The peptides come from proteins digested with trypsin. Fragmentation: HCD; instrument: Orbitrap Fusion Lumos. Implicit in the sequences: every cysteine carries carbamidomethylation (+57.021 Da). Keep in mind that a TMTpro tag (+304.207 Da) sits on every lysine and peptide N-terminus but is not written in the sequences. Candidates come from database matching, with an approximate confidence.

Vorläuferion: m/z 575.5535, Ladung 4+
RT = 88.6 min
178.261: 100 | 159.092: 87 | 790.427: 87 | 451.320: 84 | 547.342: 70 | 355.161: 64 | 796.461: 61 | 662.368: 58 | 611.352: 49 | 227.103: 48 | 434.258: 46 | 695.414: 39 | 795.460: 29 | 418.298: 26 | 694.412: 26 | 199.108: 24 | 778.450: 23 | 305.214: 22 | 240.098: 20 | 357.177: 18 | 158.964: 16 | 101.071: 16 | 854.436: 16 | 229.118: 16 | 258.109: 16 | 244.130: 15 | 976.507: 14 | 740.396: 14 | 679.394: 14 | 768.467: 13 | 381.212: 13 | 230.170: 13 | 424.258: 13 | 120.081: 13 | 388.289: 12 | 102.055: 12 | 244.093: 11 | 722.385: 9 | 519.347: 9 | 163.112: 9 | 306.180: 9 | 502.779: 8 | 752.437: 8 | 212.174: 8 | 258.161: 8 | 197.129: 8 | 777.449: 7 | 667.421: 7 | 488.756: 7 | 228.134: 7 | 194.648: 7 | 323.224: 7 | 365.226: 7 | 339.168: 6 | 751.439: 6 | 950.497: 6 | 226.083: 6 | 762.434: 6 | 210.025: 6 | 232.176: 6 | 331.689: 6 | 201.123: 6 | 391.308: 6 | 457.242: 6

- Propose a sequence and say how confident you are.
  ELDQWVEQLNECK
Confidence: almost certain

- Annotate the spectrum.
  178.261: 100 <n/a> | 159.092: 87 <imm(W)> | 790.427: 87 <b4> | 451.320: 84 <y1> | 547.342: 70 <b2> | 355.161: 64 <n/a> | 796.461: 61 <n/a> | 662.368: 58 <b3> | 611.352: 49 <y2> | 227.103: 48 <n/a> | 434.258: 46 <b1> | 695.414: 39 <n/a> | 795.460: 29 <n/a> | 418.298: 26 <n/a> | 694.412: 26 <n/a> | 199.108: 24 <n/a> | 778.450: 23 <n/a> | 305.214: 22 <tag ion> | 240.098: 20 <n/a> | 357.177: 18 <int(LDQ)> | 158.964: 16 <n/a> | 101.071: 16 <imm(Q)> | 854.436: 16 <y4> | 229.118: 16 <n/a> | 258.109: 16 <n/a> | 244.130: 15 <n/a> | 976.507: 14 <b5> | 740.396: 14 <y3> | 679.394: 14 <n/a> | 768.467: 13 <n/a> | 381.212: 13 <n/a> | 230.170: 13 <n/a> | 424.258: 13 <n/a> | 120.081: 13 <n/a> | 388.289: 12 <n/a> | 102.055: 12 <imm(E)> | 244.093: 11 <n/a> | 722.385: 9 <y3-18> | 519.347: 9 <a2> | 163.112: 9 <n/a> | 306.180: 9 <y2^2+> | 502.779: 8 <n/a> | 752.437: 8 <n/a> | 212.174: 8 <n/a> | 258.161: 8 <n/a> | 197.129: 8 <n/a> | 777.449: 7 <n/a> | 667.421: 7 <n/a> | 488.756: 7 <n/a> | 228.134: 7 <n/a> | 194.648: 7 <n/a> | 323.224: 7 <n/a> | 365.226: 7 <n/a> | 339.168: 6 <n/a> | 751.439: 6 <n/a> | 950.497: 6 <y5-17> | 226.083: 6 <n/a> | 762.434: 6 <a4> | 210.025: 6 <n/a> | 232.176: 6 <n/a> | 331.689: 6 <n/a> | 201.123: 6 <n/a> | 391.308: 6 <n/a> | 457.242: 6 <n/a>

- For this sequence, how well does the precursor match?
  m/z calculated: 575.5526. Resulting error: +1.6 ppm.

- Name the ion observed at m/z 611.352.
  The signal at m/z 611.352 corresponds to y2, namely the last 2 residues (CK), charge 1+.

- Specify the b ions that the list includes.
  b1, b2, b3, b4 and b5.